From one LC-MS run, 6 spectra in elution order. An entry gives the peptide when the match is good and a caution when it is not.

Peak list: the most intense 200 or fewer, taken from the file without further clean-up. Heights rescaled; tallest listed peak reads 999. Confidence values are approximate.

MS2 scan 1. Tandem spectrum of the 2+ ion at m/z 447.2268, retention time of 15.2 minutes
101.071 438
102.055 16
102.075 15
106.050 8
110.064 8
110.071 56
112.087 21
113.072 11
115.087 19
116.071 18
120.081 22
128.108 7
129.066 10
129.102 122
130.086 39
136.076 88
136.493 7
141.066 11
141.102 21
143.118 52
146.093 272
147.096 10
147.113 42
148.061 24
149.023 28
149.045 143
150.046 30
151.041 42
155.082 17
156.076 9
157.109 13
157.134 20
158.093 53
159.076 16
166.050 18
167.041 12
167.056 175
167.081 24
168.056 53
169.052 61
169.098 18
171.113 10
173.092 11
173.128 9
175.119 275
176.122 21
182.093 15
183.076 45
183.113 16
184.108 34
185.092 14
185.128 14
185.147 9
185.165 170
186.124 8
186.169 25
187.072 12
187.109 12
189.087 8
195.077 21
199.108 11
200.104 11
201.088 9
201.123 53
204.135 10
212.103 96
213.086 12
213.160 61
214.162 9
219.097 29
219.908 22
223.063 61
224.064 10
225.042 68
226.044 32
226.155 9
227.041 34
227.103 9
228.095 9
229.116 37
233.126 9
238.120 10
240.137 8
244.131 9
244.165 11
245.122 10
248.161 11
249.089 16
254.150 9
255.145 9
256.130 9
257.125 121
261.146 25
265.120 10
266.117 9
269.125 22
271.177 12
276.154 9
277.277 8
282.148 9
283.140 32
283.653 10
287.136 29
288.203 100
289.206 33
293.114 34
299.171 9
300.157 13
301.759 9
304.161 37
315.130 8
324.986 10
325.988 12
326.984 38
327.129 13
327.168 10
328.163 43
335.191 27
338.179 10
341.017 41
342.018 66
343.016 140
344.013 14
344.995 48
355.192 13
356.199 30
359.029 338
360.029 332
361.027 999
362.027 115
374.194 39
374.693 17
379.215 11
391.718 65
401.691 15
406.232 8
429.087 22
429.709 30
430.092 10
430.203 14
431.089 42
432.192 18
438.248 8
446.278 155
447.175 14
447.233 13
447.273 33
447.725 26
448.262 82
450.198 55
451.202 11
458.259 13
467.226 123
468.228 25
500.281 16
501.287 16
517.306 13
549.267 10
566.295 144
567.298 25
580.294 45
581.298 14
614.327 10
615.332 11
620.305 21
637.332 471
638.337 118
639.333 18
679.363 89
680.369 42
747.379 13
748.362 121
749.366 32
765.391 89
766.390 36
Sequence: (cam)-AQAVYER 90%
Molecular formula: C38H60N12O13; Intensity explained: 30%; Backbone bonds with an ion: 6 of 6; Residues the ladder does not order: none
Fragment annotation: a1 = 101.071; Imm-E = 102.055; a1+i = 102.075; Imm-R-NH3 = 112.087; b1 = 129.066; Imm-Y = 136.076; y1-H2O = 157.109; y1-NH3 = 158.093; y1 = 175.119; y1+i = 176.122; b2 = 257.125; y4²⁺ = 283.653; y2-NH3 = 287.136; int QAV = 299.171; y2 = 304.161; b3 = 328.163; y6-H2O²⁺ = 374.194; y6-H2O²⁺+i = 374.693; y3-NH3 = 450.198; y3-NH3+i = 451.202; y3 = 467.226; y3+i = 468.228; y4-NH3 = 549.267; y4 = 566.295; y4+i = 567.298; y5-NH3 = 620.305; y5 = 637.332; y5+i = 638.337; y6-H2O = 747.379; y6-NH3 = 748.362; y6-NH3+i = 749.366; y6 = 765.391; y6+i = 766.390

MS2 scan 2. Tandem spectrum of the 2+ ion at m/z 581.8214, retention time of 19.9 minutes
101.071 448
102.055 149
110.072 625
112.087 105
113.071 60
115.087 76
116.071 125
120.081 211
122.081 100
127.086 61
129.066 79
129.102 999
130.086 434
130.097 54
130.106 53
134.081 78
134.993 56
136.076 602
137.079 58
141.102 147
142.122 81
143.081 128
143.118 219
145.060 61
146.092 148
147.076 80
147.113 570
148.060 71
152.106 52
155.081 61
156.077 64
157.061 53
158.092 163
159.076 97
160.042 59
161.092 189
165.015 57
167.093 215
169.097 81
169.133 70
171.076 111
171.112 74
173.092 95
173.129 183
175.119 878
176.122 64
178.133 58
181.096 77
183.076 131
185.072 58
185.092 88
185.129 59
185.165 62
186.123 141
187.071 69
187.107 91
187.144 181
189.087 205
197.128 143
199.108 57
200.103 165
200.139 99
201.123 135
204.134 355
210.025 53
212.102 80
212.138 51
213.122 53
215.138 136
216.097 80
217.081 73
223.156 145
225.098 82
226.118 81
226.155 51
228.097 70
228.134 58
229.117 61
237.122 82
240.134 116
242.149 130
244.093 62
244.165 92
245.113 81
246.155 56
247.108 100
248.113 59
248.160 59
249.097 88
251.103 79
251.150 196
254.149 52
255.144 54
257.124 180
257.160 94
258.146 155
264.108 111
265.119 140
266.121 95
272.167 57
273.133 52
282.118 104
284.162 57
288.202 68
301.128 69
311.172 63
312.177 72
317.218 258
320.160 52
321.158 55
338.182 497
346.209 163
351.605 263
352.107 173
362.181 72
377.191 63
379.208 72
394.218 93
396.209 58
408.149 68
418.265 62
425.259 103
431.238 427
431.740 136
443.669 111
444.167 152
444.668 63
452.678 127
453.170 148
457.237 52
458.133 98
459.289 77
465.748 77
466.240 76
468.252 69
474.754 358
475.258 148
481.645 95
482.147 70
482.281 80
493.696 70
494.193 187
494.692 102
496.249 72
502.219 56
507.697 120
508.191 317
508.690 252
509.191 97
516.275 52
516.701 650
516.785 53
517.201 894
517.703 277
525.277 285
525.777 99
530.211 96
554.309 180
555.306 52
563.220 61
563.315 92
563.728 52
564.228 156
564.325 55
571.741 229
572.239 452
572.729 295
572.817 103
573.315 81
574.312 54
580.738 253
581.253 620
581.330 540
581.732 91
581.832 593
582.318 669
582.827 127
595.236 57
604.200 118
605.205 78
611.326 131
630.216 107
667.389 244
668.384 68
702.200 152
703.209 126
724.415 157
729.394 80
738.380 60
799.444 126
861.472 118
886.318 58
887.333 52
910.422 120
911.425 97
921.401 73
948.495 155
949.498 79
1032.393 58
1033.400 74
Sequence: LTSH(cam)LELHR 40%; else LTSHLELH(cam)R 30%; else LTSHLE(cam)LHR 5%
The site of the modification is ambiguous.
Fragment annotation under the best match: Imm-E = 102.055; Imm-H = 110.072; Imm-R-NH3 = 112.087; y1-NH3 = 158.092; y1 = 175.119; y1+i = 176.122; a2 = 187.144; b2-H2O = 197.128; b2 = 215.138; b3-H2O = 284.162; y2 = 312.177; y3 = 425.259; y6²⁺ = 431.238; y6²⁺+i = 431.740; y7-H2O²⁺ = 465.748; y7-NH3²⁺ = 466.240; y7²⁺ = 474.754; y7²⁺+i = 475.258; b4 = 496.249; y8-H2O²⁺ = 516.275; y8²⁺ = 525.277; y8²⁺+i = 525.777; y4 = 554.309; prec-H2O²⁺ = 572.817; prec-H2O²⁺+i = 573.315; y5 = 667.389; b6 = 738.380; y6 = 861.472; y7 = 948.495; y7+i = 949.498

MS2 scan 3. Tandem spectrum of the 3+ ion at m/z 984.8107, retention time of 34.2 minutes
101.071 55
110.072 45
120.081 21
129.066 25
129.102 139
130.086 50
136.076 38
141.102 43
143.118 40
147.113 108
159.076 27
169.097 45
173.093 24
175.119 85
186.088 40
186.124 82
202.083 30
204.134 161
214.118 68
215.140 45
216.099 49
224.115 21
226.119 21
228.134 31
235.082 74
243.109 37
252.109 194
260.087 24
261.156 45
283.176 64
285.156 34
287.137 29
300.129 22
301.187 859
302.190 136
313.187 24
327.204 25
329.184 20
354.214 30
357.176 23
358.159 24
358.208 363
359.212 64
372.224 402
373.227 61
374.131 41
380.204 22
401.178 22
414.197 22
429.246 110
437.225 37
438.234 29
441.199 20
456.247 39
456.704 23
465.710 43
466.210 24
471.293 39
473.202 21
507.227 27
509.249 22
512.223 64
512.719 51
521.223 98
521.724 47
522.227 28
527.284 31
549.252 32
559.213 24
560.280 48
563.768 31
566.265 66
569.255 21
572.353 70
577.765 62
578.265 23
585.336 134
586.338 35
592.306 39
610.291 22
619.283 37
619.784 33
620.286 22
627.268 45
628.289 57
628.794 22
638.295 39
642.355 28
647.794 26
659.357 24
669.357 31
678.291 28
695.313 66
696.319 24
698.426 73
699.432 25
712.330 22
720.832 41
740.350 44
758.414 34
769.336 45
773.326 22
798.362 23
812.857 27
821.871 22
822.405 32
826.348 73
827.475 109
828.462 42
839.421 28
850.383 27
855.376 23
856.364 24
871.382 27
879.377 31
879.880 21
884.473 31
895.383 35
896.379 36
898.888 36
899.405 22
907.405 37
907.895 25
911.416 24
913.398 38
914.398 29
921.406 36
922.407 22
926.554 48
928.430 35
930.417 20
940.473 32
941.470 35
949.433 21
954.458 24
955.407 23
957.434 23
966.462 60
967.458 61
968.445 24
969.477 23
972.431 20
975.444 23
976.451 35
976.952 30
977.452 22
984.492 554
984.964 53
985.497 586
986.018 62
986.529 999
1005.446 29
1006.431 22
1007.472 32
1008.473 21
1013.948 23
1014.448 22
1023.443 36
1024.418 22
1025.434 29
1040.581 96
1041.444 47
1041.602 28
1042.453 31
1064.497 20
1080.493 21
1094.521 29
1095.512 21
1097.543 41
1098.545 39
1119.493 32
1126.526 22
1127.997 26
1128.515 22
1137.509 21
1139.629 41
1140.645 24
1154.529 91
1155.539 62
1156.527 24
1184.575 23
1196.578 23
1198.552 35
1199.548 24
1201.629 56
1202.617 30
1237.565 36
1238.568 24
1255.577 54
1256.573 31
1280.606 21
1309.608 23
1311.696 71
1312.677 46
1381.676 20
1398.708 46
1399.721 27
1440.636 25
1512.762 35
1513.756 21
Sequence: NHK(cam)EEMSQLTGQNSGDVNVEINVAPGK 65%; else NHKE(cam)EMSQLTGQNSGDVNVEINVAPGK 5%
The site of the modification is ambiguous.
Fragment annotation under the best match: Imm-Q = 101.071; Imm-H = 110.072; y1-H2O = 129.102; y1-NH3 = 130.086; int AP-CO = 141.102; y1 = 147.113; int TG = 159.076; int AP = 169.097; int GQ = 186.088; y2-H2O = 186.124; int NS = 202.083; y2 = 204.134; int VN = 214.118; int LT = 215.140; int SQ = 216.099; a2 = 224.115; int APG = 226.119; int IN = 228.134; b2-NH3 = 235.082; int QN = 243.109; b2 = 252.109; int SGD = 260.087; y3-H2O = 283.176; int NVA = 285.156; int TGQ = 287.137; int GQN = 300.129; y3 = 301.187; y3+i = 302.190; int VNV = 313.187; int INV = 327.204; int SQL = 329.184; y4-H2O = 354.214; int EIN = 357.176; y4 = 372.224; y4+i = 373.227; int NSGD = 374.131; int TGQN = 401.178; b3 = 437.225; int NVEI = 456.247; y5 = 471.293; b8-H2O²⁺ = 512.223; b8-H2O²⁺+i = 512.719; b8²⁺ = 521.223; b8²⁺+i = 521.724; b8²⁺+2i = 522.227; b4-NH3 = 549.252; b4 = 566.265; b9-NH3²⁺ = 569.255; b9²⁺ = 577.765; b9²⁺+i = 578.265; y6 = 585.336; y6+i = 586.338; b10-H2O²⁺ = 619.283; b10-H2O²⁺+i = 619.784; b10-H2O²⁺+2i = 620.286; b10²⁺ = 628.289; b10²⁺+i = 628.794; b11-H2O²⁺ = 647.794; b5-NH3 = 678.291; b5 = 695.313; b5+i = 696.319; y7 = 698.426; y7+i = 699.432; b12-NH3²⁺ = 712.330; b12²⁺ = 720.832; b13-NH3²⁺ = 769.336; b14-NH3²⁺ = 812.857; b6 = 826.348; y8 = 827.475; b7-H2O = 895.383; b7-H2O+i = 896.379; b16-NH3²⁺ = 898.888; b16²⁺ = 907.405; b7 = 913.398; b7+i = 914.398; b18-NH3²⁺ = 1005.446; b18²⁺ = 1013.948; b18²⁺+i = 1014.448; b8-H2O = 1023.443; b8-NH3 = 1024.418; y10 = 1040.581; b8 = 1041.444; b8+i = 1042.453; b20-NH3²⁺ = 1119.493; a9 = 1126.526; b20²⁺ = 1127.997; b9-NH3 = 1137.509; y11 = 1139.629; b9 = 1154.529; b9+i = 1155.539; b10-H2O = 1237.565; b10-H2O+i = 1238.568; b10 = 1255.577; b10+i = 1256.573; y13 = 1311.696; y14-NH3 = 1381.676; y14 = 1398.708; y14+i = 1399.721; b12 = 1440.636; y15 = 1512.762; y15+i = 1513.756

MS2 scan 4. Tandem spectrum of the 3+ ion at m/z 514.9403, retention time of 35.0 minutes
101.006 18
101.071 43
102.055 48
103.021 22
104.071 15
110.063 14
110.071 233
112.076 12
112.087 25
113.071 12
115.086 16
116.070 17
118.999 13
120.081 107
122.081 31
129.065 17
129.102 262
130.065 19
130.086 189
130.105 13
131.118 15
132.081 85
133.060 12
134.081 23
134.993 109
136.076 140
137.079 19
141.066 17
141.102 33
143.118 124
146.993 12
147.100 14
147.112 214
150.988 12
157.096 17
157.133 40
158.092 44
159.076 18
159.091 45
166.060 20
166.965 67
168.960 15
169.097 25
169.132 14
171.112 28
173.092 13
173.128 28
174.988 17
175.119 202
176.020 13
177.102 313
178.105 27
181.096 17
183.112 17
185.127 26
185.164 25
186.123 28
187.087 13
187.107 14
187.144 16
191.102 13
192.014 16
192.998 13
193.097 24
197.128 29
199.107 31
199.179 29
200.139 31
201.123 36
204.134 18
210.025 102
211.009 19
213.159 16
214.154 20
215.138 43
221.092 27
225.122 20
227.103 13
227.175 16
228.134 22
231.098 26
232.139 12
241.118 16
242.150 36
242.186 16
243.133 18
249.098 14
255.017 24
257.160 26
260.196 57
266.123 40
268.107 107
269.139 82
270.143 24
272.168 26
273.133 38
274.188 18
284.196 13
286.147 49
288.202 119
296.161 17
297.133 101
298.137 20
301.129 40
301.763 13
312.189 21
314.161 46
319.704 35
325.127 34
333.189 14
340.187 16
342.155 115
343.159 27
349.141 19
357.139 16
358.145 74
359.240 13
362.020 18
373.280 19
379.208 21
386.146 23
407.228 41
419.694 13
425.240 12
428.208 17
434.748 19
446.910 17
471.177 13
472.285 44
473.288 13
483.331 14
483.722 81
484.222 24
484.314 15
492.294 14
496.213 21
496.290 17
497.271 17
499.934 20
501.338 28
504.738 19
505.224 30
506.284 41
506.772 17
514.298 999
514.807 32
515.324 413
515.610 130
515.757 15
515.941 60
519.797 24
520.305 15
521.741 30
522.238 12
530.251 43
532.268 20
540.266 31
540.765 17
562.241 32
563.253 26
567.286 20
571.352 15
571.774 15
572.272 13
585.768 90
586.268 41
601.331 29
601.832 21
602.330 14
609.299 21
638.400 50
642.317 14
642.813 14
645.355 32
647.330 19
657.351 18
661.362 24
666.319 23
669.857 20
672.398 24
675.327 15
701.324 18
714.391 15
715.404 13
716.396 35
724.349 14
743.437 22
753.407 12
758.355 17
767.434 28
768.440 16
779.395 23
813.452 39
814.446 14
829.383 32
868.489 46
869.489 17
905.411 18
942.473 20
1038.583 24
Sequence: (cam)-FHYGLTEHQLLK 75%; else FH(cam)YGLTEHQLLK 15%
The site of the modification is ambiguous.
Fragment annotation under the best match: Imm-Q = 101.071; Imm-E = 102.055; Imm-H = 110.071; Imm-F = 120.081; y1-H2O = 129.102; y1-NH3 = 130.086; y1-H2O+i = 130.105; Imm-Y = 136.076; Imm-Y+i = 137.079; y1 = 147.112; a1 = 177.102; a1+i = 178.105; y3²⁺ = 187.144; y2-H2O = 242.186; y2 = 260.196; a2 = 314.161; y5²⁺ = 319.704; b2 = 342.155; b2+i = 343.159; y3 = 373.280; int HQL = 379.208; y7²⁺ = 434.748; y11³⁺ = 446.910; y4-H2O = 483.331; y4-NH3 = 484.314; int HQLL = 492.294; int TEHQ = 496.213; y4 = 501.338; b3 = 505.224; y9²⁺ = 519.797; b8²⁺ = 521.741; b8²⁺+i = 522.238; b4 = 562.241; b9²⁺ = 585.768; b9²⁺+i = 586.268; y10²⁺ = 601.331; y10²⁺+i = 601.832; y10²⁺+2i = 602.330; y5 = 638.400; b10²⁺ = 642.317; b10²⁺+i = 642.813; a5 = 647.330; y11²⁺ = 669.857; b5 = 675.327; b6-H2O = 758.355; y6 = 767.434; y6+i = 768.440; y7 = 868.489; y7+i = 869.489; b7 = 905.411; y9 = 1038.583

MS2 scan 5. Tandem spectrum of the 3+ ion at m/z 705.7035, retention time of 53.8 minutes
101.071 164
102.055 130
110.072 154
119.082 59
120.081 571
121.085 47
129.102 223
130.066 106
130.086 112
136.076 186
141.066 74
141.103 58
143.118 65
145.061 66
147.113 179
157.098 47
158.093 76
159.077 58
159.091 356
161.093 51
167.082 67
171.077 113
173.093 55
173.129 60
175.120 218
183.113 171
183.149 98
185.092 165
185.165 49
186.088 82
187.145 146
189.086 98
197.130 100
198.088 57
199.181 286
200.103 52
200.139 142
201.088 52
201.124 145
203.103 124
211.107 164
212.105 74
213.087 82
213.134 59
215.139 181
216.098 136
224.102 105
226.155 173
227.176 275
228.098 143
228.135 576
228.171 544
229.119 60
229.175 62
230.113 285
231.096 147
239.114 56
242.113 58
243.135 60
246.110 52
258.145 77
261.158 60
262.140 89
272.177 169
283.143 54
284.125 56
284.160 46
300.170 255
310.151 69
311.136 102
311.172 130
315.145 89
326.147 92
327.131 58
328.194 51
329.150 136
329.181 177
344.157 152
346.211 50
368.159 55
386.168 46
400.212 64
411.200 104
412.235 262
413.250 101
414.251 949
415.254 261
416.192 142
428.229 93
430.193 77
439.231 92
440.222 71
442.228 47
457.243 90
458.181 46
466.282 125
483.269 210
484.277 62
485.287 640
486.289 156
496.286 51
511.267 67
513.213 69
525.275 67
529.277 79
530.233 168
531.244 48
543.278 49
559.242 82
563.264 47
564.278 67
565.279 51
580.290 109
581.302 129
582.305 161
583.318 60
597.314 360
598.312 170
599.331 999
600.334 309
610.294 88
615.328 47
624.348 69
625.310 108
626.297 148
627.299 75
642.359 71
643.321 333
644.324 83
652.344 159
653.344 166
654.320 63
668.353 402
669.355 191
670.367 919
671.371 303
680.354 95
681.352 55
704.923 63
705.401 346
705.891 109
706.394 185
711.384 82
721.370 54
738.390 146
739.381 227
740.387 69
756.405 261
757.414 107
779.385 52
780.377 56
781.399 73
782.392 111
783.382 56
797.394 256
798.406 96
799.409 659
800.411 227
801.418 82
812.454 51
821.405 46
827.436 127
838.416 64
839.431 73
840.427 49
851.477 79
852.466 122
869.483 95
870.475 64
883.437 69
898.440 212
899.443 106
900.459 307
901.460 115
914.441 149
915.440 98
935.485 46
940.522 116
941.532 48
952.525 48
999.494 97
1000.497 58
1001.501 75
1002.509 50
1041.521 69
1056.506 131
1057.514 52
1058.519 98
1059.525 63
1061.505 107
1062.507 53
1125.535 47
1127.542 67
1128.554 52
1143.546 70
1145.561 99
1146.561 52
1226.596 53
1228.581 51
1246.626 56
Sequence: LLLTHAYQ(deam)LFDFADKYR 55%; else LLLTHAYQLFDFADKYR at M+1 30%
The 1 Da shift has two readings: isotope or deamidation.
Fragment annotation under the best match: Imm-H = 110.072; Imm-F = 120.081; Imm-F+i = 121.085; Imm-Y = 136.076; y1-NH3 = 158.093; y1 = 175.120; a2 = 199.181; b2 = 227.176; y6²⁺ = 400.212; y3 = 466.282; y4-NH3 = 564.278; y4-NH3+i = 565.279; y4 = 581.302; y10-H2O²⁺ = 643.321; y5 = 652.344; y6-H2O = 781.399; y6-NH3 = 782.392; y6 = 799.409; y6+i = 800.411; y6+2i = 801.418; b7 = 812.454; y7 = 914.441; y7+i = 915.440; y16²⁺ = 1001.501; y8 = 1061.505; y8+i = 1062.507

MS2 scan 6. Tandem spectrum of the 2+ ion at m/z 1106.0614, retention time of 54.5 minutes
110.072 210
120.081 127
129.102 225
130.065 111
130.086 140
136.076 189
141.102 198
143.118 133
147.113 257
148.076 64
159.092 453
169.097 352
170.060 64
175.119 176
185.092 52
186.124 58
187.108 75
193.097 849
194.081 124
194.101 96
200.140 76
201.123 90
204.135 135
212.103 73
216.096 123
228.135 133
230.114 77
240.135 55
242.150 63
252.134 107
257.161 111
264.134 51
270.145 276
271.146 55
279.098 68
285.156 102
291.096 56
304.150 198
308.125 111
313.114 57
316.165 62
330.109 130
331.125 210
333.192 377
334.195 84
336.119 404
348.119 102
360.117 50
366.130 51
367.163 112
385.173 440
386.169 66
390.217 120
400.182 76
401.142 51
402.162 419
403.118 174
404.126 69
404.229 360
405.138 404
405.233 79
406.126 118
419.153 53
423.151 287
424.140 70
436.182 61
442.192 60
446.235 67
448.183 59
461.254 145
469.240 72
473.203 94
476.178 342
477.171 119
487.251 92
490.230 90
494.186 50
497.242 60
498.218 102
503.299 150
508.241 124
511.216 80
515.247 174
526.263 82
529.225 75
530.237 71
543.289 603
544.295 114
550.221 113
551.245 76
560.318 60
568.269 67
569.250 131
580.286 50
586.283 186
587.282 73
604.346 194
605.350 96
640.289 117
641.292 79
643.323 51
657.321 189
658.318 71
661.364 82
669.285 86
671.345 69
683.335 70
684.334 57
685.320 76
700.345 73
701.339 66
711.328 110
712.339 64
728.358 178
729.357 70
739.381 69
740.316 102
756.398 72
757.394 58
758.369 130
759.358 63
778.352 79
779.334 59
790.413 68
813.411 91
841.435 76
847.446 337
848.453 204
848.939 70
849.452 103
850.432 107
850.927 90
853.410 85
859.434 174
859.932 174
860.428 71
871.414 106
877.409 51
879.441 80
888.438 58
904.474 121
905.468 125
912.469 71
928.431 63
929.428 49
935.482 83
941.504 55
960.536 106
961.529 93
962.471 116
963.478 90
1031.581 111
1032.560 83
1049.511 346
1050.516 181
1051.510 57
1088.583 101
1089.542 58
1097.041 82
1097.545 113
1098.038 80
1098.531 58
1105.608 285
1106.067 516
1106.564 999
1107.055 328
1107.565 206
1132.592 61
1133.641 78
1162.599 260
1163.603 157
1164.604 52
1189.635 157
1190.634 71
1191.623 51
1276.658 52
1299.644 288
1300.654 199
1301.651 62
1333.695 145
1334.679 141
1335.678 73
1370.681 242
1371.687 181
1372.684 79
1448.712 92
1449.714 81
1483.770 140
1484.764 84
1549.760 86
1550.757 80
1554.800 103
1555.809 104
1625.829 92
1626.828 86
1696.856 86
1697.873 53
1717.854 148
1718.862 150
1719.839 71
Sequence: (cam)-GTDALAAALAHLSGFSQPPSSR 70%
Fragment annotation: Imm-H = 110.072; Imm-F = 120.081; y1 = 175.119; b2 = 216.096; b3-H2O = 313.114; b3 = 331.125; b4 = 402.162; y4 = 446.235; a5 = 487.251; b5-H2O = 497.242; b5 = 515.247; y5-NH3 = 526.263; y5 = 543.289; y5+i = 544.295; b6-H2O = 568.269; b6 = 586.283; b6+i = 587.282; b7 = 657.321; b7+i = 658.318; y6 = 671.345; b8 = 728.358; b8+i = 729.357; y7 = 758.369; y16²⁺ = 813.411; b9 = 841.435; y17²⁺ = 848.939; y18²⁺ = 905.468; b10 = 912.469; y9 = 962.471; y9+i = 963.478; y10 = 1049.511; y10+i = 1050.516; prec-H2O²⁺ = 1097.041; prec-H2O²⁺+i = 1097.545; prec-H2O²⁺+2i = 1098.038; prec-H2O²⁺+3i = 1098.531; prec²⁺ = 1106.067; prec²⁺+i = 1106.564; y12 = 1299.644; y12+i = 1300.654; y12+2i = 1301.651; y13 = 1370.681; y13+i = 1371.687; y13+2i = 1372.684; y14 = 1483.770; y14+i = 1484.764; y15 = 1554.800; y15+i = 1555.809; y16 = 1625.829; y16+i = 1626.828; y17 = 1696.856; y17+i = 1697.873

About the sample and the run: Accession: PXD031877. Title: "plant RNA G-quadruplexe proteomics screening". Sample: Arabidopsis thaliana. Digestion was done with trypsin. For these measurements the instrument was Q Exactive HF-X.